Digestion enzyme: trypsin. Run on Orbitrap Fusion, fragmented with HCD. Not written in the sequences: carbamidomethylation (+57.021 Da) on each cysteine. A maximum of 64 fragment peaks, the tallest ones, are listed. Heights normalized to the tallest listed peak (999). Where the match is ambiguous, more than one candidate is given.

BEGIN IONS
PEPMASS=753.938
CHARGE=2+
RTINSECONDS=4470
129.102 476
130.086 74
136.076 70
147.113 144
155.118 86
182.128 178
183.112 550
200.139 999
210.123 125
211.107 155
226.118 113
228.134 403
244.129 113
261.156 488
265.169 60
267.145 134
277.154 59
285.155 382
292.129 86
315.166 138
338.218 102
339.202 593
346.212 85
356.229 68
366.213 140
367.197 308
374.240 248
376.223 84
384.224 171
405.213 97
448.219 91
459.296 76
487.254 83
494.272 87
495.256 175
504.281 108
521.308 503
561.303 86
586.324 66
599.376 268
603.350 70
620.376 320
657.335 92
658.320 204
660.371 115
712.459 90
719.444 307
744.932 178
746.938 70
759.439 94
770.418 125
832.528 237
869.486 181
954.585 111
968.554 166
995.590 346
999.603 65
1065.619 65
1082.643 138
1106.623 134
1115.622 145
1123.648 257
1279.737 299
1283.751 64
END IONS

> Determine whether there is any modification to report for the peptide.
Modifications to report: none.

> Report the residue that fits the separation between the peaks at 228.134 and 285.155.
The spacing of 57.021 matches glycine (G), whose residue mass is 57.021.

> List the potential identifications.
QVGVQYIVVFLNK, 0.99

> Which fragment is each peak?
129.102 y1-H2O, 130.086 y1-NH3, 136.076 immonium Y, 147.113 y1, 200.139 a2, 210.123 b2-H2O, 211.107 b2-NH3, 228.134 b2, 244.129 y2-NH3, 261.156 y2, 267.145 b3-H2O, 277.154 int YI, 285.155 b3, 292.129 int QY, 346.212 int VVF, 356.229 y3-H2O, 366.213 b4-H2O, 367.197 b4-NH3, 374.240 y3, 376.223 int YIV, 384.224 b4, 405.213 int QYI, 448.219 int GVQY, 459.296 int IVVF, 494.272 b5-H2O, 495.256 b5-NH3, 504.281 y4-NH3, 521.308 y4, 603.350 y5-NH3, 620.376 y5, 657.335 b6-H2O, 658.320 b6-NH3, 719.444 y6, 744.932 parent-H2O^2, 770.418 b7-H2O, 832.528 y7, 869.486 b8-H2O, 968.554 b9-H2O, 995.590 y8, 1106.623 y9-NH3, 1115.622 b10-H2O, 1123.648 y9, 1279.737 y11

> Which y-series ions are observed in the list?
y1, y2, y3, y4, y5, y6, y7, y8, y9 and y11.

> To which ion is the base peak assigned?
The peak at m/z 200.139 is the ion a2, which here means the first 2 residues (QV), charge 1+, minus CO.

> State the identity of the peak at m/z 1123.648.
The annotation at m/z 1123.648 is y9, which stands for the last 9 residues (QYIVVFLNK), charge 1+.

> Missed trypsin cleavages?
Missed cleavages: none.